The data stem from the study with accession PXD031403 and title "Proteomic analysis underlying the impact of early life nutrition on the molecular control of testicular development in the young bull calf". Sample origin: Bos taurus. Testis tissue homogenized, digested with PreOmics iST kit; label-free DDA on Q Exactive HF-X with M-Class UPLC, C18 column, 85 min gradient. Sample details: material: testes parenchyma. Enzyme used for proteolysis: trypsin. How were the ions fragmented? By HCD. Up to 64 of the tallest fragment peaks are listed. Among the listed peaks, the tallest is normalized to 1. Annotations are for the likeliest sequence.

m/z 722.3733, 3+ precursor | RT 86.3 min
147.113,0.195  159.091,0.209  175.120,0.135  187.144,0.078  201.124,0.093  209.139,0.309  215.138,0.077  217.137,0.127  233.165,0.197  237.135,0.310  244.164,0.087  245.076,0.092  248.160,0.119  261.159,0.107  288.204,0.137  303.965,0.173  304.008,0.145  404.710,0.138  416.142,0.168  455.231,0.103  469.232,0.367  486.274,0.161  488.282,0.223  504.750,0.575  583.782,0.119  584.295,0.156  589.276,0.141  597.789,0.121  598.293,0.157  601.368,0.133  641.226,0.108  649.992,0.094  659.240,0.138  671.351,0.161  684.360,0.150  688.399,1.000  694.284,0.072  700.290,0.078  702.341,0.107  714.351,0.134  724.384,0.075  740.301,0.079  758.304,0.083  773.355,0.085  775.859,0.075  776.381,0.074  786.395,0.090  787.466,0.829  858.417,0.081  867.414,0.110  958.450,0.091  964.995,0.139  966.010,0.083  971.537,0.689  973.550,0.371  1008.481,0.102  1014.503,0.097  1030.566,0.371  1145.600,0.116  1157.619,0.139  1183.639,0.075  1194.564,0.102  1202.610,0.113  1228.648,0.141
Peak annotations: 147.113 y1, 159.091 W immonium, 209.139 a2, 237.135 b2, 248.160 y2, 404.710 b7²⁺, 469.232 b8²⁺, 486.274 y9²⁺, 504.750 b9²⁺, 597.789 b10²⁺, 598.293 b10²⁺+i, 671.351 b6, 776.381 y14²⁺, 858.417 b15-H2O²⁺, 867.414 b15²⁺, 964.995 y17²⁺, 971.537 y9, 1008.481 b9, 1157.619 y10, 1194.564 b10, 1228.648 y11
What it could be: {"HVTLYGHEAWPEELAALTK": "confident, 99%"}
Modified residues: none
Calculated monoisotopic mass: 2164.0953 Da
Mass error: +1.3 ppm
Intensity explained: 39%
Source protein: NBAS subunit of NRZ tethering complex (NBAS, A0A3Q1MF39)
Precursor neutral mass: 2164.098 Da
Order not shown by the fragments: H1-V2, T3-Y5, P11-A15, A16-L17
Probably co-isolated: AGDGDGWVSLAELR (2+), giving 175.120 y1, 288.204 y2, 416.142 b5, 488.282 y4, 601.368 y5, 659.240 b7, 688.399 y6, 787.466 y7, 973.550 y8, 1030.566 y9, 1145.600 y10, 1202.610 y11